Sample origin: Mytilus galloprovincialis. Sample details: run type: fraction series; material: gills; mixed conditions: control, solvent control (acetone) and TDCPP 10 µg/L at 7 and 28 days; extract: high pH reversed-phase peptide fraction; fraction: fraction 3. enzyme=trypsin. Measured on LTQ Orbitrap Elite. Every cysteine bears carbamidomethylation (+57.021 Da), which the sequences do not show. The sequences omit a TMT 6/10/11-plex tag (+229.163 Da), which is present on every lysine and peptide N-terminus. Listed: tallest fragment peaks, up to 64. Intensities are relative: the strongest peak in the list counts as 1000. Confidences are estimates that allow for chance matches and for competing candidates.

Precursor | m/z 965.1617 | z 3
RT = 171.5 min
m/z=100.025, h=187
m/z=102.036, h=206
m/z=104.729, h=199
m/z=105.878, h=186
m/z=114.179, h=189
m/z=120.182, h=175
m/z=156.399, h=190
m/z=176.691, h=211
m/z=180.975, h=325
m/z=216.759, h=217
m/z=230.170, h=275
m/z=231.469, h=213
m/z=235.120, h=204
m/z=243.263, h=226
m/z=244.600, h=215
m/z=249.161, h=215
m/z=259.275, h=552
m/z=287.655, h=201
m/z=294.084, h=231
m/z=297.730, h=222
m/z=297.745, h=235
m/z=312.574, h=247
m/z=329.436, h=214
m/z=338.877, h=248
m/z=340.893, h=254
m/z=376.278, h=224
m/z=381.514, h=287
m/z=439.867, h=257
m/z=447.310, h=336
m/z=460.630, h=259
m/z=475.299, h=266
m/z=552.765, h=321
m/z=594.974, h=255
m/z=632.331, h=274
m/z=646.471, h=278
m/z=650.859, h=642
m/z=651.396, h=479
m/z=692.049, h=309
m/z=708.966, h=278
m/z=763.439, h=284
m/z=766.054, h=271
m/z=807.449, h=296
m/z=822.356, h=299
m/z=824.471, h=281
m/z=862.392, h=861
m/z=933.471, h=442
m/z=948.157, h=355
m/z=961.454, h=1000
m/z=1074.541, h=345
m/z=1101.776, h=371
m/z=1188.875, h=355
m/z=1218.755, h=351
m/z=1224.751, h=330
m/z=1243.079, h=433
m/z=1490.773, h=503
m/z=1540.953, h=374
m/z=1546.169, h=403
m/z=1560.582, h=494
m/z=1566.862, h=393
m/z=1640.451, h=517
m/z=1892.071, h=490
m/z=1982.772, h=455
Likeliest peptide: AAGDTCGVLSEIPETTGAMNEIAK
Certainty: good
Modified residues: only the fixed ones
Chemical formula: C116[13C]8H207N29[15N]2O43S2
Intensity explained: 18%
Backbone bonds with an ion: 6 of 23
Protein: VWFD domain-containing protein (MGAL_10B014862, A0A8B6EPT3)
Organism: Mytilus galloprovincialis
Observed mass: 2892.463 Da
Order not shown by the fragments: A1-G7, S10-I12, P13-I22
Annotation:
230.170: intact tag
376.278: y1
447.310: y2
862.392: b7
961.454: b8
1074.541: b9
1490.773: y12